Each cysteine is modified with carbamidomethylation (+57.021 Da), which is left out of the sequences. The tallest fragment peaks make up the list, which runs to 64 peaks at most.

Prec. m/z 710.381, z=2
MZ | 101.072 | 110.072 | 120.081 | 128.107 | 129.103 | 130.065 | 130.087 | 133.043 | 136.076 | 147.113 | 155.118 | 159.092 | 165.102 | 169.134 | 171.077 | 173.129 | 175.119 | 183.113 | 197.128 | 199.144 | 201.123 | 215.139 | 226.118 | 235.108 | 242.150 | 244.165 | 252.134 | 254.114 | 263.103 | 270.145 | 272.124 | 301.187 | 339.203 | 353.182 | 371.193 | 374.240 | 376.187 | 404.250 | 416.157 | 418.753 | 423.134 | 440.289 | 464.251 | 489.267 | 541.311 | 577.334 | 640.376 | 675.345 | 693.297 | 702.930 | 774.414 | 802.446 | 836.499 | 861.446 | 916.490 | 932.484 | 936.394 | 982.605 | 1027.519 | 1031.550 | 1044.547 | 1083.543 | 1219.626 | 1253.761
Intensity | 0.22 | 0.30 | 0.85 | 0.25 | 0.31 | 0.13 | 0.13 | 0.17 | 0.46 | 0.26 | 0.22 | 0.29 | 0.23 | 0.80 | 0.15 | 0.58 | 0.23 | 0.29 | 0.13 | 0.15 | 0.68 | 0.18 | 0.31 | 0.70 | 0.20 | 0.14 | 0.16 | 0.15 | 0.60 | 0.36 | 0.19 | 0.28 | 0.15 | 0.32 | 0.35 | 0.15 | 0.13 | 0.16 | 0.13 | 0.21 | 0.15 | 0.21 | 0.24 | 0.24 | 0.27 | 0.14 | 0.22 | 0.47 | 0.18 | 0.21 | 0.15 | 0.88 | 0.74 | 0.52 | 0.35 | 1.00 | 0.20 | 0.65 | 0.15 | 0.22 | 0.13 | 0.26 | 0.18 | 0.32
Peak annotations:
- y(1), 147.113
- y(3), 374.240
- y(4), 489.267
- y(5), 675.345
- y(6), 774.414
- y(7), 861.446
- y(8), 932.484
- y(9), 1031.550
- y(11), 1219.626
- b(2), 201.123
- y(1)-H2O, 129.103
- y(1)-NH3, 130.087
- b(2)-H2O, 183.113
- b(3)-H2O, 270.145
- b(4)-H2O, 371.193
- a(2), 173.129
- int(WDN), 416.157
- immonium W, 159.092
Assignment: VTSTVASVWDNIK
Reliability: 99%
Lower-ranked matches: -
Modifications: none
Molecular formula: C63H102N16O21
Protein match: Neutral alpha-glucosidase AB (ganabb, A0A8P4GE01)
Position in protein: 191-203
Taxon: Dicentrarchus labrax
Observed mass: 1418.747 Da
Residues whose order the peaks leave open: V1-T2, S3-T4, N11-I12

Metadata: The specimen is from Dicentrarchus labrax. Conditions of this sample: material: liver; time: 85 days of feeding. Proteins were digested with trypsin. Acquisition was done on Q Exactive.